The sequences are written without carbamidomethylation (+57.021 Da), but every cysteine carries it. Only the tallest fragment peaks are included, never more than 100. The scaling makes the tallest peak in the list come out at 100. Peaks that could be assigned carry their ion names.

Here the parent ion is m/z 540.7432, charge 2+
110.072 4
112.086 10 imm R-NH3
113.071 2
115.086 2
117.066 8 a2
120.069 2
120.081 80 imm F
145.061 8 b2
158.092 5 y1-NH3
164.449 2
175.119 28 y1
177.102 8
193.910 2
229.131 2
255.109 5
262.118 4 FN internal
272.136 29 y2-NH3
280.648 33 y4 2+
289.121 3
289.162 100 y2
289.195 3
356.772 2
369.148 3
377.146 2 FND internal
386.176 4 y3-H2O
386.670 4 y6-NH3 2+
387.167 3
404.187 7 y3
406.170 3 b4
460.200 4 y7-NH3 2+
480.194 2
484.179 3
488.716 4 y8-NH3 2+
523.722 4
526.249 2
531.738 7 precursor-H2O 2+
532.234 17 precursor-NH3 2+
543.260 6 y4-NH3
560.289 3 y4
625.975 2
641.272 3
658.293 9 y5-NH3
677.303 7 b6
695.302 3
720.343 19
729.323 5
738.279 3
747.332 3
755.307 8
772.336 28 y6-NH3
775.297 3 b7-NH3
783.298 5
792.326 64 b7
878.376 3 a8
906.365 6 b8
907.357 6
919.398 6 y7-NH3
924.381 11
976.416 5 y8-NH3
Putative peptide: SGFNDRDNR - near certain, 99%
Molecular formula: C42H65N17O17
Mass error: -2.4 ppm
Bonds covered: 6 of 8
Taxon: Homo sapiens
Measured neutral mass: 1079.472 Da
Specificity: one end was not made by the enzyme
Order not fixed by the main ion series: S1-G2, F3-N4

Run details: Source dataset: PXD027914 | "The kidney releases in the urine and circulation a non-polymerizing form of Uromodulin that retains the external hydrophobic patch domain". organism=Homo sapiens. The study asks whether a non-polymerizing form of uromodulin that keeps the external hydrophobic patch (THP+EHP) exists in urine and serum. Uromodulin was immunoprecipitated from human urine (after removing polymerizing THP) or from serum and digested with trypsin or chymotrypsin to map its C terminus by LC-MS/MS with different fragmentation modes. Conditions of this sample: material: urine; method: Orbitrap Exploris 480, FAIMS 3 compensation voltages, 180 min gradient. Digestion of the proteins employed trypsin. Fragmentation | HCD.